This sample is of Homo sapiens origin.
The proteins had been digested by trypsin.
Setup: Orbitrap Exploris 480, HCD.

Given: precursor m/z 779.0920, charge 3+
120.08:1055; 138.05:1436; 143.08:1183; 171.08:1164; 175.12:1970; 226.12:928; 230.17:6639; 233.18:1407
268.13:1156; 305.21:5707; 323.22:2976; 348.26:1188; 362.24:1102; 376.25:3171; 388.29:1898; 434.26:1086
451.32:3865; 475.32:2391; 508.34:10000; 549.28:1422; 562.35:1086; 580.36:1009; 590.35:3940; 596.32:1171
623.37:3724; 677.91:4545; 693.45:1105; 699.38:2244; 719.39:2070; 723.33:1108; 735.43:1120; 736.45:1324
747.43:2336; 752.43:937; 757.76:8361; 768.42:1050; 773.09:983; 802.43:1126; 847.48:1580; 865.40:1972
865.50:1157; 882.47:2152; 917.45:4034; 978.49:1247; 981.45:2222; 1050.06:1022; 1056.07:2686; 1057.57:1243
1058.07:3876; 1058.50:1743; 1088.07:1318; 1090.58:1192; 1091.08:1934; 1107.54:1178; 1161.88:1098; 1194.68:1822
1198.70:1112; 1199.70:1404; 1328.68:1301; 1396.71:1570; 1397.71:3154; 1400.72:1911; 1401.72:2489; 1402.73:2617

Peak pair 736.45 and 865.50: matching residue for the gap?
The gap comes to 129.05. The residue that fits is glutamate (E), residue mass 129.04.

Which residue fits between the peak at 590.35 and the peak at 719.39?
The residue mass of glutamate (E) is 129.04, which matches the gap of 129.04.

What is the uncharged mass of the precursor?
First m/z − 1.00728, then × 3: 2334.254 Da.

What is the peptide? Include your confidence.
1. [TMTpro]-AVDEM[Oxidation]N[Deamidated]GK[TMTpro]ELN[Deamidated]GK[TMTpro] | 99%

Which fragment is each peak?
y2 (508.34), prec-CH4SO 3+ (757.76), intact tag (305.21), y7 2+ (677.91), b6-CH4SO (917.45), b3 (590.35), y1 (451.32), y3 (623.37), b1 (376.25), b2 (475.32), b6 (981.45), b4 (719.39), y5-H2O (847.48), y4 (736.45), a1 (348.26), y5 (865.50), b5-CH4SO (802.43), y8 2+ (735.43), a3 (562.35), prec-H2O 3+ (773.09)

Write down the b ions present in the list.
b1, b2, b3, b4 and b6.

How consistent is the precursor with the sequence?
With a calculated m/z of 779.0926, the error comes to -0.7 ppm.